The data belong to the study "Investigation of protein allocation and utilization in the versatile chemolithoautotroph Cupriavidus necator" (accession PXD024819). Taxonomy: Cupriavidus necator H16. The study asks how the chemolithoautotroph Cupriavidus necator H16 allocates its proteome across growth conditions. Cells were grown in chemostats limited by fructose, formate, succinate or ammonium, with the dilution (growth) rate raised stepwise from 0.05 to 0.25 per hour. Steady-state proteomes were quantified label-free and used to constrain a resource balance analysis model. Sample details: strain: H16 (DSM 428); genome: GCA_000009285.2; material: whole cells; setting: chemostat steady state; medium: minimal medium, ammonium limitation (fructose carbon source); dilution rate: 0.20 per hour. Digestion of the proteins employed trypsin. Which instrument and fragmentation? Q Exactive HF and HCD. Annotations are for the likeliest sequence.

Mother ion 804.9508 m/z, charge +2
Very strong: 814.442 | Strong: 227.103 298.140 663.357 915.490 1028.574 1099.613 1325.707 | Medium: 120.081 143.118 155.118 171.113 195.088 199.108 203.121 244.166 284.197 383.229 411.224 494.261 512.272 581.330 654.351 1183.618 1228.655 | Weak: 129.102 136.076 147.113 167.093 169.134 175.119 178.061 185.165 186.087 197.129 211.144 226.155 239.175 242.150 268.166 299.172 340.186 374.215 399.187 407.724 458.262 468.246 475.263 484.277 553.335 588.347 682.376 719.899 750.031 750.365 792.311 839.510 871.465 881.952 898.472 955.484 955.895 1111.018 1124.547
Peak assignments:
y1: 175.119
y4: 374.215
y5: 475.263
y6: 588.347
y8: 814.442
y8++: 407.724
y9: 915.490
y10: 1028.574
y11: 1099.613
y12: 1228.655
y13: 1325.707
y13++: 663.357
y14++: 719.899
b2: 171.113
b3: 284.197
b6: 581.330
y9-NH3: 898.472
y13-H2O++: 654.351
a2: 143.118
a6: 553.335
internal TP: 199.108
internal LP: 211.144
internal PE: 227.103
internal PEA: 298.140
internal LPE: 340.186
internal ALTP: 383.229
internal LPEA: 411.224
internal PEALT: 512.272
ID: GLLPEALTPELTAGAR (99%)
Modifications: none | Precursor error: -0.8 ppm | Bond coverage: 11 of 15 | Protein match: PLP-dependent aminotransferase family protein (H16_A2662, Q0K8C9) | Organism: Cupriavidus necator | Stretches of unproven order: G1-L2, P9-E10, A13-A15